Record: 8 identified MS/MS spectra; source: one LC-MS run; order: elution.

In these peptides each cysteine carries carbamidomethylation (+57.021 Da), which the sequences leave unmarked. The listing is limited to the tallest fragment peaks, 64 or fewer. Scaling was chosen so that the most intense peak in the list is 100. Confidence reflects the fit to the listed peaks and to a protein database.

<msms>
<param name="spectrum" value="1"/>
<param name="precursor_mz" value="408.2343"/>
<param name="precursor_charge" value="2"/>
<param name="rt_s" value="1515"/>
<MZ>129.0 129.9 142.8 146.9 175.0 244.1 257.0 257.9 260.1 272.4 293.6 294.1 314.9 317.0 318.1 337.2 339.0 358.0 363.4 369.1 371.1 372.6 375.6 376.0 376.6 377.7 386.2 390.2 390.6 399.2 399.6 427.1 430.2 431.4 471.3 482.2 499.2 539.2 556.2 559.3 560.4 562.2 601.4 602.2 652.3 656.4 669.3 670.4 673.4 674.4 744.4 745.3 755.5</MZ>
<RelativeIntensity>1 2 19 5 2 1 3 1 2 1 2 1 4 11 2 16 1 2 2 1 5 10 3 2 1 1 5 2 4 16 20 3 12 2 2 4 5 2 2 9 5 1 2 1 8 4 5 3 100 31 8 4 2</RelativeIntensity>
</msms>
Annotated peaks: 260.1 [y(2) +IK]; 317.0 [y(3) +G]; 430.2 [y(4) +L]; 559.3 [y(5) +E]; 673.4 [y(6) +N]; 337.2 [y(6)^2+]; 744.4 [y(7) +A]; 372.6 [y(7)^2+]; 142.8 [b(2) +AA]; 257.0 [b(3) +N]; 386.2 [b(4) +E]; 499.2 [b(5) +L]; 669.3 [b(7) +GI]; 129.9 [y(1)-NH3]; 656.4 [y(6)-NH3]; 482.2 [b(5)-NH3]; 652.3 [b(7)-NH3]; 399.2 [parent-H2O^2+]; 431.4 [y(4) M+1]; 674.4 [y(6) M+1]; 745.3 [y(7) M+1]
Best hit: AANELGIK (confident)

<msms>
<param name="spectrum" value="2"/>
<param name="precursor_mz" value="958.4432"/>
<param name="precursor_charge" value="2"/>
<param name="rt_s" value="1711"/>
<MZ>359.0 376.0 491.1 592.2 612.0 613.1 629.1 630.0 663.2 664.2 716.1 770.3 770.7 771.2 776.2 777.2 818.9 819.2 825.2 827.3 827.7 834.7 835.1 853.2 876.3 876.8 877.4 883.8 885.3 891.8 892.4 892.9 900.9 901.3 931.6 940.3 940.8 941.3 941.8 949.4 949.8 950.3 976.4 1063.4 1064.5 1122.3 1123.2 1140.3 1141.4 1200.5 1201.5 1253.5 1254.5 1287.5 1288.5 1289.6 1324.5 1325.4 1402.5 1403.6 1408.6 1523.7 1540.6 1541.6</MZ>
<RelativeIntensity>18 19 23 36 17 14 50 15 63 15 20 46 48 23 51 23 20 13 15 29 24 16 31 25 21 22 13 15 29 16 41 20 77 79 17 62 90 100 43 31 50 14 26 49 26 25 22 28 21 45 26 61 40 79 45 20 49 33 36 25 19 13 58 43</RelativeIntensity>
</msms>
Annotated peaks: 376.0 [y(3) +QTK]; 491.1 [y(4) +D]; 592.2 [y(5) +T]; 663.2 [y(6) +A]; 776.2 [y(7) +L]; 976.4 [y(9) +SI]; 1063.4 [y(10) +S]; 1200.5 [y(11) +H]; 1287.5 [y(12) +S]; 1402.5 [y(13) +D]; 770.3 [y(14)^2+ +H]; 827.3 [y(15)^2+ +N]; 901.3 [y(16)^2+ +F]; 629.1 [b(5)]; 716.1 [b(6) +S]; 853.2 [b(7) +H]; 940.3 [b(8) +S]; 1140.3 [b(10) +SI]; 1253.5 [b(11) +L]; 1324.5 [b(12) +A]; 1540.6 [b(14) +TD]; 834.7 [b(15)^2+ +Q]; 885.3 [b(16)^2+ +T]; 891.8 [y(16)-H2O^2+]; 359.0 [b(3)-H2O]; 612.0 [b(5)-NH3]; 1122.3 [b(10)-H2O]; 1408.6 [b(13)-NH3]; 825.2 [a(7)]; 949.8 [parent-H2O^2+]; 630.0 [b(5) M+1]; 664.2 [y(6) M+1]; 777.2 [y(7) M+1]; 1064.5 [y(10) M+1]; 1123.2 [b(10)-H2O M+1]; 1141.4 [b(10) M+1]; 1201.5 [y(11) M+1]; 1254.5 [b(11) M+1]; 1288.5 [y(12) M+1]; 1325.4 [b(12) M+1]; 1403.6 [y(13) M+1]; 1541.6 [b(14) M+1]
Best hit: DFNHDSHSSILATDQTK (confident)

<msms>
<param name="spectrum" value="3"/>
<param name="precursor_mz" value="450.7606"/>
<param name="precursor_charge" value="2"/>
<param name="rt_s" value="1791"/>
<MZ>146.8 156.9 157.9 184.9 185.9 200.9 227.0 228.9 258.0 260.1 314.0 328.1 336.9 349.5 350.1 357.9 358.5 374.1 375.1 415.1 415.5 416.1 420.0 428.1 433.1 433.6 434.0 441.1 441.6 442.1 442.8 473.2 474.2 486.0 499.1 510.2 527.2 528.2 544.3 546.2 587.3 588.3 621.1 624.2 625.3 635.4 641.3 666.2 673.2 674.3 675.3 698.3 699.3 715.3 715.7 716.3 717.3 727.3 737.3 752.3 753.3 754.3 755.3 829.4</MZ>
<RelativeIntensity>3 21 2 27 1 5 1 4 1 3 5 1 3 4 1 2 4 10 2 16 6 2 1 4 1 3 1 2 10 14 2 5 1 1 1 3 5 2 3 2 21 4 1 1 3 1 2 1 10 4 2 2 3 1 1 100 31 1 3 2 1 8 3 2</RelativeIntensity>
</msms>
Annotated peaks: 260.1 [y(2) +LK]; 374.1 [y(3) +N]; 473.2 [y(4) +V]; 587.3 [y(5) +N]; 716.3 [y(6) +E]; 829.4 [y(7) +L]; 415.1 [y(7)^2+]; 184.9 [b(2) +AL]; 314.0 [b(3) +E]; 428.1 [b(4) +N]; 527.2 [b(5) +V]; 754.3 [b(7) +NL]; 699.3 [y(6)-NH3]; 510.2 [b(5)-NH3]; 737.3 [b(7)-NH3]; 156.9 [a(2)]; 441.6 [parent-H2O^2+]; 375.1 [y(3) M+1]; 474.2 [y(4) M+1]; 528.2 [b(5) M+1]; 588.3 [y(5) M+1]; 717.3 [y(6) M+1]; 755.3 [b(7) M+1]
Best hit: ALENVNLK (confident)

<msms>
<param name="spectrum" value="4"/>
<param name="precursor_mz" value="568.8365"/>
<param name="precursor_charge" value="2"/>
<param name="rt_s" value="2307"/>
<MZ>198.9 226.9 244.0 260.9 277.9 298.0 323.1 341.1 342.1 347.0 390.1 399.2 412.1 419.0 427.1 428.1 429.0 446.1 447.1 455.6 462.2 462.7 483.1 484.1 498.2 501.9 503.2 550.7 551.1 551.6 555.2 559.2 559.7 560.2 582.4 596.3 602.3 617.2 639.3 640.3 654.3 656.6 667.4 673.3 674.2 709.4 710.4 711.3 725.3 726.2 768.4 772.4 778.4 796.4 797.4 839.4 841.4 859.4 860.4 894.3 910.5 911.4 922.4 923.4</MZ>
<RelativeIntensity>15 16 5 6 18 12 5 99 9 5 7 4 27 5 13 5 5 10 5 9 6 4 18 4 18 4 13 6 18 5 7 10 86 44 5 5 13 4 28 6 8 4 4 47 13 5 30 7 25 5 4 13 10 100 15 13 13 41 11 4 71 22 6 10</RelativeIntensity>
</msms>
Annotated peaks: 244.0 [y(2) +PK]; 341.1 [y(3) +P]; 412.1 [y(4) +A]; 483.1 [y(5) +A]; 582.4 [y(6) +V]; 639.3 [y(7) +G]; 710.4 [y(8) +A]; 839.4 [y(9) +E]; 910.5 [y(10) +A]; 455.6 [y(10)^2+]; 298.0 [b(3) +LLA]; 427.1 [b(4) +E]; 498.2 [b(5) +A]; 555.2 [b(6) +G]; 654.3 [b(7) +V]; 725.3 [b(8) +A]; 796.4 [b(9) +A]; 323.1 [y(3)-H2O]; 778.4 [b(9)-H2O]; 399.2 [a(4)]; 768.4 [a(9)]; 559.7 [parent-H2O^2+]; 428.1 [b(4) M+1]; 484.1 [y(5) M+1]; 640.3 [y(7) M+1]; 711.3 [y(8) M+1]; 726.2 [b(8) M+1]; 797.4 [b(9) M+1]; 911.4 [y(10) M+1]
Best hit: LLAEAGVAAPPK (confident)

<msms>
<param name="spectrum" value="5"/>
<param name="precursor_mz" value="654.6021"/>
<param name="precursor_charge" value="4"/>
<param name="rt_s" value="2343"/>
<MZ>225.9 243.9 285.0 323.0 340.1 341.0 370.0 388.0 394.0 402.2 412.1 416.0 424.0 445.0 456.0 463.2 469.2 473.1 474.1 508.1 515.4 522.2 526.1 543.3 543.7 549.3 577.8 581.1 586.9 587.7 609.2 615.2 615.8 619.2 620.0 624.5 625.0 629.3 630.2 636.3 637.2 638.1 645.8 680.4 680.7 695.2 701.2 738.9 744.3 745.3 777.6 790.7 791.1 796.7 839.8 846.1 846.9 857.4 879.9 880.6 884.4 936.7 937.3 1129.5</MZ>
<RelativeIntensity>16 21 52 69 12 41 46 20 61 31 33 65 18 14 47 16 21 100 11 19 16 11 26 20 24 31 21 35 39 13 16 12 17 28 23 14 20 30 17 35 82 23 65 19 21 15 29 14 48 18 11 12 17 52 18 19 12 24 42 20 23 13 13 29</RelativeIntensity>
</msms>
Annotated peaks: 402.2 [y(3) +QVR]; 515.4 [y(4) +I]; 629.3 [y(5) +N]; 744.3 [y(6) +D]; 857.4 [y(7) +I]; 846.1 [y(15)^2+]; 777.6 [y(21)^3+]; 796.7 [y(22)^3+ +G]; 522.2 [b(5)]; 609.2 [b(6) +S]; 463.2 [b(9)^2+ +STK]; 680.7 [b(13)^2+]; 549.3 [b(16)^3+ +QGT]; 879.9 [b(17)^2+ +L]; 586.9 [b(17)^3+]; 936.7 [b(18)^2+ +I]; 701.2 [b(20)^3+ +DN]; 738.9 [b(21)^3+ +I]; 745.3 [y(6) M+1]
Best hit: VEGHVSSTKPLSHQGTLIDNIQVR (confident)

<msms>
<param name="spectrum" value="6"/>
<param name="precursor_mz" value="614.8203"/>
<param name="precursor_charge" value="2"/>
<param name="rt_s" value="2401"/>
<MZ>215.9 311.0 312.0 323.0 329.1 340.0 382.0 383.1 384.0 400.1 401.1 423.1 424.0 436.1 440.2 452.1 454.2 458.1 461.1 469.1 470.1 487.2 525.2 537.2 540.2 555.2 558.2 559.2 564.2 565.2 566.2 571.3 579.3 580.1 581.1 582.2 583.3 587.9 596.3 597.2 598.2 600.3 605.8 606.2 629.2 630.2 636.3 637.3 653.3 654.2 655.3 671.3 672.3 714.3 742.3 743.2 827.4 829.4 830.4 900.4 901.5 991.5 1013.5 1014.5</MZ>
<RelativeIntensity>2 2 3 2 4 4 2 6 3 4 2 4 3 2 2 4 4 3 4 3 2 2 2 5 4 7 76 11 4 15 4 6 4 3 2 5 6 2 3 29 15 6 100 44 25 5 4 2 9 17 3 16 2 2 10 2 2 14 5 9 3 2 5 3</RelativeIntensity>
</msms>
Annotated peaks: 461.1 [y(4)]; 558.2 [y(5) +P]; 629.2 [y(6) +A]; 742.3 [y(7) +L]; 829.4 [y(8) +S]; 900.4 [y(9) +A]; 1013.5 [y(10) +L]; 329.1 [b(3) +QSL]; 400.1 [b(4) +A]; 487.2 [b(5) +S]; 600.3 [b(6) +L]; 671.3 [b(7) +A]; 540.2 [y(5)-H2O]; 383.1 [b(4)-NH3]; 469.1 [b(5)-H2O]; 582.2 [b(6)-H2O]; 583.3 [b(6)-NH3]; 653.3 [b(7)-H2O]; 654.2 [b(7)-NH3]; 605.8 [parent-H2O^2+]; 559.2 [y(5) M+1]; 630.2 [y(6) M+1]; 655.3 [b(7)-NH3 M+1]; 672.3 [b(7) M+1]; 743.2 [y(7) M+1]; 830.4 [y(8) M+1]; 901.5 [y(9) M+1]; 1014.5 [y(10) M+1]
Best hit: QSLASLAPPGCK (confident)

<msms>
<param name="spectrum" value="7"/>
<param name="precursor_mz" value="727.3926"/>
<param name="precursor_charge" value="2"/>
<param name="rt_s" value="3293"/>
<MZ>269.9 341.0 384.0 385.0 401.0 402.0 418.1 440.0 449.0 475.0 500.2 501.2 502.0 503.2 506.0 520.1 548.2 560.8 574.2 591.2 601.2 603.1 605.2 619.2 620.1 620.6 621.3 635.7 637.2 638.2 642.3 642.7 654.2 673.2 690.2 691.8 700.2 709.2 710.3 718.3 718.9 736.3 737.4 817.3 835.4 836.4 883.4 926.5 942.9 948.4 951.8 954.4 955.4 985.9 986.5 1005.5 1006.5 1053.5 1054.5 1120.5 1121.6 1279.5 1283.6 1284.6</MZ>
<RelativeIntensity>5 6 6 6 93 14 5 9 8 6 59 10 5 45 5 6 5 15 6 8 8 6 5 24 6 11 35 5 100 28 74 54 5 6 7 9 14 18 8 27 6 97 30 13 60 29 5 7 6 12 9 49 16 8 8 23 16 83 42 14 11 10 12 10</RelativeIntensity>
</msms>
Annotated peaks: 401.0 [y(3) +PER]; 500.2 [y(4) +V]; 637.2 [y(5) +H]; 736.3 [y(6) +V]; 835.4 [y(7) +V]; 418.1 [y(7)^2+]; 948.4 [y(8) +L]; 1005.5 [y(9) +G]; 503.2 [y(9)^2+]; 1120.5 [y(10) +D]; 560.8 [y(10)^2+]; 1283.6 [y(11) +Y]; 642.3 [y(11)^2+]; 691.8 [y(12)^2+ +V]; 449.0 [b(4)]; 506.0 [b(5) +G]; 619.2 [b(6) +L]; 817.3 [b(8) +VV]; 954.4 [b(9) +H]; 1053.5 [b(10) +V]; 1279.5 [b(12) +PE]; 601.2 [b(6)-H2O]; 700.2 [b(7)-H2O]; 591.2 [a(6)]; 690.2 [a(7)]; 926.5 [a(9)]; 402.0 [y(3) M+1]; 501.2 [y(4) M+1]; 638.2 [y(5) M+1]; 737.4 [y(6) M+1]; 836.4 [y(7) M+1]; 955.4 [b(9) M+1]; 1006.5 [y(9) M+1]; 1054.5 [b(10) M+1]; 1121.6 [y(10) M+1]; 1284.6 [y(11) M+1]
Best hit: AVYDGLVVHVPER (confident)

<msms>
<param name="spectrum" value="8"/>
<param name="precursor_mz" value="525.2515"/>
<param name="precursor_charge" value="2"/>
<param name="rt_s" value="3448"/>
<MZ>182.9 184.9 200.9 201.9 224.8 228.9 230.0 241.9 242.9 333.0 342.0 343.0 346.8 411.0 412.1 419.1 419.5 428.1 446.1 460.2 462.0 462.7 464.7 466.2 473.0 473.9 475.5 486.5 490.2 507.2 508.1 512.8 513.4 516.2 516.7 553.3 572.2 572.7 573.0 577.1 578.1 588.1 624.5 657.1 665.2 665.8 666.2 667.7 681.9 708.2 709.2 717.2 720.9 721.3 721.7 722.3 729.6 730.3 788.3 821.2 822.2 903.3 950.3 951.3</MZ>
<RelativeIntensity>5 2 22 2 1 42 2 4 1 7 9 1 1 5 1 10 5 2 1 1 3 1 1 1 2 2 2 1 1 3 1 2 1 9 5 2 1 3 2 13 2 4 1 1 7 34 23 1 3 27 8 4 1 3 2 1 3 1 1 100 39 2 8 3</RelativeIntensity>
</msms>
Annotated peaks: 333.0 [y(2) +WK]; 462.0 [y(3) +E]; 577.1 [y(4) +D]; 708.2 [y(5) +M]; 821.2 [y(6) +L]; 411.0 [y(6)^2+]; 950.3 [y(7) +E]; 475.5 [y(7)^2+]; 228.9 [b(2) +VE]; 342.0 [b(3) +L]; 588.1 [b(5) +MD]; 717.2 [b(6) +E]; 200.9 [a(2)]; 516.2 [parent-H2O^2+]; 578.1 [y(4) M+1]; 709.2 [y(5) M+1]; 822.2 [y(6) M+1]; 951.3 [y(7) M+1]
Best hit: VELMDEWK (confident)

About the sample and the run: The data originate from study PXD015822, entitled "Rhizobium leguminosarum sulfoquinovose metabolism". This one is from Rhizobium cf. leguminosarum. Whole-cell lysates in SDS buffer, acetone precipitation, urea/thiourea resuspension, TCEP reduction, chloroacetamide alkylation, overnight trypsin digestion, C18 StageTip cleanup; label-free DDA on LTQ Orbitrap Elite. Sample conditions: material: whole cell lysate; treatment: sulfoquinovose. Proteins were subjected to digestion with trypsin. The instrument in this experiment was LTQ Orbitrap Elite; ions were fragmented by CID. MS2 resolution: low (0.5 m/z tolerance).